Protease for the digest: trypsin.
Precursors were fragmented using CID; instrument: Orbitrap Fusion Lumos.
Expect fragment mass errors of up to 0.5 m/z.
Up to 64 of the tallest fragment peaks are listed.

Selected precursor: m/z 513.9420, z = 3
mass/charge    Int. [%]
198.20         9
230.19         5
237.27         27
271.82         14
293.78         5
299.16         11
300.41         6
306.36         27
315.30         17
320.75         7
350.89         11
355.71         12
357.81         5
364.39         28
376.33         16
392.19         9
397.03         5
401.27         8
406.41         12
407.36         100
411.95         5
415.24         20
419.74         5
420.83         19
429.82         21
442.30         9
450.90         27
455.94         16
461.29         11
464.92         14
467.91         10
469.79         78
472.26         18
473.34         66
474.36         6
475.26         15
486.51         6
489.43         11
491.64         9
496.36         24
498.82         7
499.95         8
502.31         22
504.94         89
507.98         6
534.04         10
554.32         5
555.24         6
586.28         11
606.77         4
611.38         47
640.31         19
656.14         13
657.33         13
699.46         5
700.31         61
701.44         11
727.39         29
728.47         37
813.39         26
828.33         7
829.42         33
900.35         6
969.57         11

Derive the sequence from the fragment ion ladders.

In neutral form, the 3+ precursor at m/z 513.9420 has a mass of 1538.804 Da.

y ions read from the C-terminal end; the starting point is water plus a proton (19.018):
y1 376.33: +357.31 = K(+229.16)
y2 473.34: +97.01 = P
y 640.31: +166.97 = an unread stretch
y 727.39: +87.08 = S
Last y ion to MH+: 812.42 = an unread stretch

The b series is read from the N-terminus and starts from a proton (1.007):
b 586.28: +585.27 = an unread stretch
b 700.31: +114.03 = N
b 813.39: +113.08 = L/I

Partial sequence: [585.27 Da]NLS[166.97 Da]PK[+229.1629]. Each L may be isoleucine.

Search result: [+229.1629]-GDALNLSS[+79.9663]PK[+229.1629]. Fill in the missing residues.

585.27 Da is [+229.1629]-GDAL, whose residues add up to 585.333.
166.97 Da is S[+79.9663], whose residues add up to 166.998.
Peptide mass: 1538.811 Da (calculated).

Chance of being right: 99%
Identified fragments: 237.27 y2^2 or b3^2; 271.82 y3-H3PO4^2; 315.30 y4-H3PO4^2; 320.75 y3^2; 350.89 b5^2; 364.39 y4^2; 376.33 y1; 407.36 b6^2; 420.83 y5^2; 450.90 b7^2; 473.34 y2; 474.36 y2 M+1; 507.98 p-H2O^3; 586.28 b4; 640.31 y3; 700.31 b5; 701.44 b5 M+1; 727.39 y4; 813.39 b6; 969.57 b8-H3PO4 or y7-H3PO4